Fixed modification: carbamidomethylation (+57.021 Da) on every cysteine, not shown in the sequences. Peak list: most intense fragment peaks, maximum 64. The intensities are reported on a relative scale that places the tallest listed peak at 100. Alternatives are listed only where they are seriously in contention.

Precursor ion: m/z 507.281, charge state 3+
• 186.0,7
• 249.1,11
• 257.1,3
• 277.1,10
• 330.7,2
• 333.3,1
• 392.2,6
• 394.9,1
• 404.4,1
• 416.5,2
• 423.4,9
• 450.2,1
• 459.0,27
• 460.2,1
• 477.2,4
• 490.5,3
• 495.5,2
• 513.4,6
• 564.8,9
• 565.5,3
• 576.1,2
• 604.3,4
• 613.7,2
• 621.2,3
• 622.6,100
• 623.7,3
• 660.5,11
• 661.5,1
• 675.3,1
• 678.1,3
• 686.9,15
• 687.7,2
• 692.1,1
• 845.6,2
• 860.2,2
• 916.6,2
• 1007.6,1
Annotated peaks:
y4: 513.4
y5 +F: 660.5
y5 2+: 330.7
y7 +GK: 845.6
y7 2+: 423.4
y8 +A: 916.6
y8 2+: 459.0
y10 2+ +LV: 564.8
y11 2+ +D: 622.6
y12 2+ +E: 686.9
b2 +FE: 277.1
b3 +D: 392.2
b5 +LV: 604.3
b9: 1007.6
y11-H2O 2+: 613.7
y12-H2O 2+: 678.1
a2: 249.1
a4: 477.2
y5 13C: 661.5
Proposed peptide: FEDLVAGKFPQLR, 99%
Modified residues: none
Chemical formula: C71H110N18O19
Monoisotopic mass: 1518.8195 Da
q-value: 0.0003
Source protein: Iron-containing alcohol dehydrogenase (FXB42_01820, A0A5D0WWM4)
Residues: 115-127
Protein's organism: Acetobacterium wieringae

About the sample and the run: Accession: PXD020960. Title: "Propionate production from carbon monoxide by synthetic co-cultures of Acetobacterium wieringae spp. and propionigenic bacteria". Organisms in this study: Acetobacterium wieringae and Anaerotignum neopropionicum DSM 3847. Sample conditions: strain: Acetobacterium wieringae strain JM + Anaerotignum neopropionicum DSM 3847; material: cell pellet; treatment: carbon monoxide with 20 mM acetate; medium: basal medium with 1 mM formate, 0.1 g/L yeast extract, 20 mM acetate, CO/N2/CO2 (50:30:20) headspace; time: day 4; extract: SDS lysate, in-gel trypsin digest; fraction: gel slice 1. Digestion enzyme: trypsin. The measurements used LTQ Orbitrap as the mass spectrometer and CID for fragmentation. Expect fragment mass errors of up to 0.5 m/z.